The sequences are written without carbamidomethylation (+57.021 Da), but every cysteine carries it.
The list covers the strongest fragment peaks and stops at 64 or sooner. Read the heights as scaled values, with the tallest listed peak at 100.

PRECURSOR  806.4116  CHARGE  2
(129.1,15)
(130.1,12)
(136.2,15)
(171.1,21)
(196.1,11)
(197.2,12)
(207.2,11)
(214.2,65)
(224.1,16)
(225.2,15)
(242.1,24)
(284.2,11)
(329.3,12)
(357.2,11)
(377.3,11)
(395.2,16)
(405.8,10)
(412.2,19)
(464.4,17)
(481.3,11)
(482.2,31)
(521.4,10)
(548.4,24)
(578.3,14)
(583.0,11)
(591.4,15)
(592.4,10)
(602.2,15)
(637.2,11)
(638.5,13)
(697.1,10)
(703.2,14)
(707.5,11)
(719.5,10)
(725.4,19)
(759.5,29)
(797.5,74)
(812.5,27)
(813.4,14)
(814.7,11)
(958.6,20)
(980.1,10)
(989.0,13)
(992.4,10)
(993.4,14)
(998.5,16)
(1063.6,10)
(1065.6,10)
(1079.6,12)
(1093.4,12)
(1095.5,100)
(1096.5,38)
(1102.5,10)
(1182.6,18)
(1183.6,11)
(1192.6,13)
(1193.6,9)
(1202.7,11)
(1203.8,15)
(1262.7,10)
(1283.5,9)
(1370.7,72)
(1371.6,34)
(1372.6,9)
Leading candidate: QISTSPWSFAFNVK
Match probability: 98%
Other contenders: -
PTMs: none | Formula: C76H110N18O21 | Mass error: -0.4 ppm | Source protein: Band 4.1-like protein 3b (epb41l3b, Q6NSM6) | Location: 130-143 | Precursor neutral mass: 1610.809 Da
Peak identities: 129.1: y1-H2O | 214.2: a2 | 224.1: b2-H2O | 242.1: b2 | 329.3: b3 | 412.2: b4-H2O | 548.4: y9^2 | 578.3: y5 | 725.4: y6 | 797.5: parent-H2O^2 | 812.5: y7 | 813.4: y7 iso1 | 998.5: y8 | 1095.5: y9 | 1096.5: y9 iso1 | 1182.6: y10 | 1183.6: y10 iso1 | 1283.5: y11 | 1370.7: y12 | 1371.6: y12 iso1

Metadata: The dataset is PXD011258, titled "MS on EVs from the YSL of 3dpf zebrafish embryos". Taxonomy: Danio rerio. Sample conditions: material: extracellular vesicles. The protease used was trypsin. Run on LTQ Orbitrap, fragmented with HCD. Fragment tolerance: 0.5 m/z.